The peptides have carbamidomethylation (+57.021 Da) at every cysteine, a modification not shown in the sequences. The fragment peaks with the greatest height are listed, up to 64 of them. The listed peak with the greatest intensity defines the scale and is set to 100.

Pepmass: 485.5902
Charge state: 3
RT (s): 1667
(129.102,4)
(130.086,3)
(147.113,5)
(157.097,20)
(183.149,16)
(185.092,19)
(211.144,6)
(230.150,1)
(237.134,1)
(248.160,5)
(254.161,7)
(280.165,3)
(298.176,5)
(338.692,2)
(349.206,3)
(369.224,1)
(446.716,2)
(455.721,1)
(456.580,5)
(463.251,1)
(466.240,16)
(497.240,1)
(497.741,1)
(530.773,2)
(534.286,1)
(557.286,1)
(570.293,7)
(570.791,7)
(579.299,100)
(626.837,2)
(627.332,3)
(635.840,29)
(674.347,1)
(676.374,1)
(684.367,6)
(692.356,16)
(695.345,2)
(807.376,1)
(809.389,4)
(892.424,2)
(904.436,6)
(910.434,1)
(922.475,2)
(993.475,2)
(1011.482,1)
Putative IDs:
1. SPLPRPN(deam)GTANTTK (99%)
Elemental formula: C61H103N19O22
Calculated monoisotopic mass: 1453.7525 Da
Precursor mass error: -2.6 ppm
Intensity explained: 93%
Organism: Homo sapiens
Peak annotations: y(1)-H2O (129.102), y(1)-NH3 (130.086), y(1) (147.113), a(2) (157.097), int(PL-CO) (183.149), b(2) (185.092), int(PL) (211.144), y(2)-H2O (230.150), y(2) (248.160), int(PR) (254.161), b(3)-H2O (280.165), b(3) (298.176), y(3) (349.206), y(13)+++ (456.580), y(4) (463.251), int(PRPN(deam)) (466.240), y(10)++ (530.773), y(5) (534.286), y(11)-H2O++ (570.293), y(11)-NH3++ (570.791), y(11)++ (579.299), y(12)-H2O++ (626.837), y(12)-NH3++ (627.332), y(12)++ (635.840), y(7)-H2O (674.347), int(PLPRPN(deam)) (676.374), y(13)++ (684.367), y(7) (692.356), y(8) (807.376), y(9) (904.436)

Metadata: The sample is from Homo sapiens. Which fragmentation method? HCD.